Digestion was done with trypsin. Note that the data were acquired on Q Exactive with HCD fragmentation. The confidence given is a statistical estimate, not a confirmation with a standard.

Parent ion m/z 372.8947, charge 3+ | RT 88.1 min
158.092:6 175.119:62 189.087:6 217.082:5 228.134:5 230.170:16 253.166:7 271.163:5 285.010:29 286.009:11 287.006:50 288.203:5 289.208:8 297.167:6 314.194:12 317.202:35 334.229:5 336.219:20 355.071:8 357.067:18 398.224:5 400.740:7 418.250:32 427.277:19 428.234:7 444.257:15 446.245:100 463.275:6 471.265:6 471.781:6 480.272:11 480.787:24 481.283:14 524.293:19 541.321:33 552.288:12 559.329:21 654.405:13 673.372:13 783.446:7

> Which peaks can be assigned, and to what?
175.119 is y1 +R; 336.219 is y5²⁺; 400.740 is y6²⁺ +E; 317.202 is b1 +[+229.1629]-S; 446.245 is b2 +E; 559.329 is b3 +L; 673.372 is b4 +N; 471.781 is b6²⁺ +LR; 158.092 is y1-NH3; 314.194 is y2-NH3; 427.277 is y3-NH3; 271.163 is y4-NH3²⁺; 654.405 is y5-NH3; 783.446 is y6-NH3; 428.234 is b2-H2O; 541.321 is b3-H2O; 289.208 is a1; 418.250 is a2; 228.134 is internal-LN; 230.170 is cleaved tag

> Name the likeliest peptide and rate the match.
[+229.1629]-SELNLRR, probability 99%

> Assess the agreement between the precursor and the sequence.
theoretical_mz=372.8944; error=+0.8 ppm.

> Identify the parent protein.
Glucose-6-phosphate isomerase (GPI, P06744), residues 22 to 28.

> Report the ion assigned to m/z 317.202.
Identity of m/z 317.202: b1 - the first residue (S), charge 1+.

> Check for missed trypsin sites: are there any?
Uncut after R6; total 1.